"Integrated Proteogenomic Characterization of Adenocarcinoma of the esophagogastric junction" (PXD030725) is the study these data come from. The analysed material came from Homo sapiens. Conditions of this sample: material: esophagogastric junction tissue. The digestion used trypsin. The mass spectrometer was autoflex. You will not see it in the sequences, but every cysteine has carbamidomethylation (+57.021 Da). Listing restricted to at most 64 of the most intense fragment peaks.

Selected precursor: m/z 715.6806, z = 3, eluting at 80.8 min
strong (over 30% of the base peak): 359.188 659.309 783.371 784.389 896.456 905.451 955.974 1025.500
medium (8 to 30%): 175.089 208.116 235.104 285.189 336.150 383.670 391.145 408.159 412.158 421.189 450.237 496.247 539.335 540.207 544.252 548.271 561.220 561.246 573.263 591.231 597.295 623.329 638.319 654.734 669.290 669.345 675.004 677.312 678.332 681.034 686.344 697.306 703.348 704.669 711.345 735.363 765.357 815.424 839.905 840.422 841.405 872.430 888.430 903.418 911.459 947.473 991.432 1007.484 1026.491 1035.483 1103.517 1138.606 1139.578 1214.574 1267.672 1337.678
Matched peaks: y3 359.188; y4 496.247; y5 597.295; y6 783.371; y7 896.456; y8 1025.500; y9 1138.606; y11 1337.678; y11 2+ 669.345; y13 2+ 784.389; y15 2+ 905.451; y16 2+ 955.974; b2 235.104; b3 336.150; b6 677.312; y6-H2O 765.357; y6-NH3 2+ 383.670; y8-H2O 1007.484; y14-NH3 2+ 839.905; y16-NH3 2+ 947.473; b5-NH3 561.220; b6-H2O 659.309; b10-NH3 1103.517
Rank 1: SFTNQVMAQIELWTHPDK (prob. 0.99)
Chemical formula: C96H145N25O29S; Calculated monoisotopic mass: 2144.0361 Da; Matched intensity: 54%; Backbone bonds with an ion: 12 of 17; From protein: Adenosylhomocysteinase (AHCY, P23526); Protein positions: 361-378; Protein's organism: Homo sapiens; Measured neutral mass: 2144.020 Da; Termini: one end was not made by the enzyme